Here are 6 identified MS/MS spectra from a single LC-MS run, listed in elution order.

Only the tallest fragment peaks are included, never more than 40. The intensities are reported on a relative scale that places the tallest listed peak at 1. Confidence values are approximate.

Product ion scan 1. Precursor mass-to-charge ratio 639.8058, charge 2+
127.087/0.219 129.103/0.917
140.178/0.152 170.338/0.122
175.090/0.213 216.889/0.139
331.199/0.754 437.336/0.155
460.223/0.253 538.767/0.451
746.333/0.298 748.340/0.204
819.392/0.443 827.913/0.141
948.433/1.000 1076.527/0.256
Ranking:
  AMKEANSTDPSK | probable, 90%
Interpreted peaks:
m/z 129.103: y(1)-H2O
m/z 175.090: a(2)
m/z 331.199: y(3)
m/z 460.223: b(4)
m/z 538.767: y(10)++
m/z 819.392: y(8)
m/z 948.433: y(9)
m/z 1076.527: y(10)

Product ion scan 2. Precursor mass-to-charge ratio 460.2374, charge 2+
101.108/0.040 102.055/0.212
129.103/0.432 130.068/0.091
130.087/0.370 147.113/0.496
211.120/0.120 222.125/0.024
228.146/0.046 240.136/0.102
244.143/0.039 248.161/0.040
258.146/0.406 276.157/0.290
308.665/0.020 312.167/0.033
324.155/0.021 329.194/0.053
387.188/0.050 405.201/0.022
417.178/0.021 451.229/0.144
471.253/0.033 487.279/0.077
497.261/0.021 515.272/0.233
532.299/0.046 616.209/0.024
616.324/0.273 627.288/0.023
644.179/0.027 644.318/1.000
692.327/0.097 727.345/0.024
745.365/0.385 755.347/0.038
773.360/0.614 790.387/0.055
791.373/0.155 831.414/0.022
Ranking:
  ARTWEEK | secure, 98%
Interpreted peaks:
m/z 101.108: imm. K
m/z 102.055: imm. E
m/z 129.103: y(1)-H2O
m/z 130.087: y(1)-NH3
m/z 147.113: y(1)
m/z 211.120: b(2)-NH3
m/z 228.146: b(2)
m/z 258.146: y(2)-H2O
m/z 276.157: y(2)
m/z 312.167: b(3)-NH3
m/z 329.194: b(3)
m/z 387.188: b(6)++
m/z 405.201: y(3)
m/z 417.178: internal TWE
m/z 451.229: precursor-H2O++
m/z 487.279: a(4)
m/z 497.261: b(4)-H2O
m/z 515.272: b(4)
m/z 616.324: a(5)
m/z 627.288: b(5)-NH3
m/z 644.318: b(5)
m/z 692.327: y(5)
m/z 745.365: a(6)
m/z 755.347: b(6)-H2O
m/z 773.360: b(6)

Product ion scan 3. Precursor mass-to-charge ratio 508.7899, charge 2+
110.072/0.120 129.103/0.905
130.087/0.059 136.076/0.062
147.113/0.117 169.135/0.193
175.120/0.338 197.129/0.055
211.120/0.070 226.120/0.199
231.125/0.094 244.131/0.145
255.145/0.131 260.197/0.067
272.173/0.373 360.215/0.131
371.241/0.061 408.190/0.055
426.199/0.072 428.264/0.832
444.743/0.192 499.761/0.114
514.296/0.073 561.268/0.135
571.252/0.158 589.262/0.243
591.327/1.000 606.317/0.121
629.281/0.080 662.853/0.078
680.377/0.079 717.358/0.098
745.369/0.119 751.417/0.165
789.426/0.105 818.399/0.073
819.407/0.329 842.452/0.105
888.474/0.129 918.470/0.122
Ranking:
  KHAAWYLK | probable, 90%
Interpreted peaks:
m/z 110.072: imm. H
m/z 129.103: y(1)-H2O
m/z 130.087: y(1)-NH3
m/z 136.076: imm. Y
m/z 147.113: y(1)
m/z 260.197: y(2)
m/z 444.743: y(7)++
m/z 591.327: y(4)-H2O
m/z 680.377: y(5)
m/z 751.417: y(6)
m/z 888.474: y(7)

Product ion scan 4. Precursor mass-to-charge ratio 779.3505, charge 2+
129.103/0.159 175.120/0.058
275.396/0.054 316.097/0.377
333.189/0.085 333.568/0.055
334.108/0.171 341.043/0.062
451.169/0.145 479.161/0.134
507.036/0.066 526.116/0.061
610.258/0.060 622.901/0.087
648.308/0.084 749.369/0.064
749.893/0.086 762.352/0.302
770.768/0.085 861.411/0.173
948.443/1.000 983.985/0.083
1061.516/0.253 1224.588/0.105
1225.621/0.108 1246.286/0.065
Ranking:
  EGM[Oxidation]YISVNAEDASR | secure, 99%
Interpreted peaks:
m/z 175.120: y(1)
m/z 316.097: b(3)-H2O
m/z 333.189: y(3)
m/z 334.108: b(3)
m/z 479.161: b(4)-H2O
m/z 610.258: b(5)
m/z 648.308: y(6)
m/z 762.352: y(7)
m/z 861.411: y(8)
m/z 948.443: y(9)
m/z 1061.516: y(10)
m/z 1224.588: y(11)

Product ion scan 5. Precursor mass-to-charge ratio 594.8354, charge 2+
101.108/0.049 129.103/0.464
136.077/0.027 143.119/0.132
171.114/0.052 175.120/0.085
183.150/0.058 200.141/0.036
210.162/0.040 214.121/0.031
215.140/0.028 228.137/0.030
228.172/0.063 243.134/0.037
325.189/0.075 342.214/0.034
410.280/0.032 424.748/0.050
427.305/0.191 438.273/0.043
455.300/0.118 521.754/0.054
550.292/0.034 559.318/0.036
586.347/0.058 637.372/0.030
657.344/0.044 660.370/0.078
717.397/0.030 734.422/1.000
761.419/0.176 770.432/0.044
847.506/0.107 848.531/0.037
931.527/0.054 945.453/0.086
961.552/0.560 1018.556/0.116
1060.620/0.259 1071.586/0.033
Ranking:
  GISGLTTAEIAR | secure, 99%
Interpreted peaks:
m/z 143.119: a(2)
m/z 171.114: b(2)
m/z 175.120: y(1)
m/z 342.214: y(3)-NH3
m/z 559.318: y(5)
m/z 660.370: y(6)
m/z 761.419: y(7)
m/z 931.527: y(9)
m/z 1018.556: y(10)
Probably co-isolated: KVNIPSYLVR [z=2] - b(2) 228.172, b(4) 455.300, y(5) 637.372, y(6) 734.422, y(7) 847.506, y(8) 961.552, y(9) 1060.620

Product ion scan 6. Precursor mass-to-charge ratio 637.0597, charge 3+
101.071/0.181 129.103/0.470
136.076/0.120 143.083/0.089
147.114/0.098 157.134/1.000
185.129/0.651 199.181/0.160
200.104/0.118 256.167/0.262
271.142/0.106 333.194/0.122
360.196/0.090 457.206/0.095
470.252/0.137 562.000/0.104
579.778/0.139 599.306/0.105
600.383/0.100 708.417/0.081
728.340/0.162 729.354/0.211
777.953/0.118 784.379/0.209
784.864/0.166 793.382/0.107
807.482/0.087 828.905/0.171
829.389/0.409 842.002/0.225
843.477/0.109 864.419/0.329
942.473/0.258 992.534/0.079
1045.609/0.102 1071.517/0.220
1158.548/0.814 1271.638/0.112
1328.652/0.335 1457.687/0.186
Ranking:
  LLKDLELLKGWPEKVK | probable, 90%
Interpreted peaks:
m/z 129.103: y(1)-H2O
m/z 147.114: y(1)
m/z 199.181: a(2)
m/z 777.953: y(13)++
m/z 842.002: y(14)++
m/z 843.477: y(7)
Probably co-isolated: ALAAQEGISELTEEHWK [z=3] - b(2) 185.129, b(3) 256.167, y(2) 333.194, y(3) 470.252, y(5) 728.340, y(6) 829.389, y(7) 942.473, y(8) 1071.517, y(9) 1158.548, y(10) 1271.638, y(11) 1328.652

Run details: Sample source (organism): Desulfofundulus sp. TPOSR. Conditions of this sample: strain: TPOSR (DSM 110707); genome: GCF_011393055.1; material: cells; treatment: lactate (20 mM) as electron donor; time: mid-exponential phase. The peptides result from digestion with trypsin. Fragment spectra were generated by HCD and measured on Orbitrap Exploris 480.